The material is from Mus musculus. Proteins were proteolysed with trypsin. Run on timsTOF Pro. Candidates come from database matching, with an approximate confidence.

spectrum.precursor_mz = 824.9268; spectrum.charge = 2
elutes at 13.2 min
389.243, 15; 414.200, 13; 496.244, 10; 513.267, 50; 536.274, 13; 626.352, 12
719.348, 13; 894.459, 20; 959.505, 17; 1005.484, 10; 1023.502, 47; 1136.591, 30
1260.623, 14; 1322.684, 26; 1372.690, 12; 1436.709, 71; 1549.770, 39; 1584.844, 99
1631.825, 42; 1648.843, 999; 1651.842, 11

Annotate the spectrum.
389.24 [y3 +IEK]; 536.27 [y4 +M(+15.99)]; 894.46 [y7 +TEK]; 1023.50 [y8 +E]; 1136.59 [y9 +I]; 1436.71 [y12 +DNA]; 1549.77 [y13 +L]; 513.27 [b5]; 626.35 [b6 +I]; 1260.62 [b11]; 959.51 [y8-CH4SO]; 1005.48 [y8-H2O]; 1372.69 [y12-CH4SO]; 496.24 [b5-NH3]; 1648.84 [p]; 414.20 [internal-LDNA]

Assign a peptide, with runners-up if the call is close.
VLDNAIETEKM(+15.99)IEK
Certainty: near certain, 99%
Other candidates: -

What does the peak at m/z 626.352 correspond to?
m/z 626.352, ion b6, the first 6 residues (VLDNAI), charge 1+.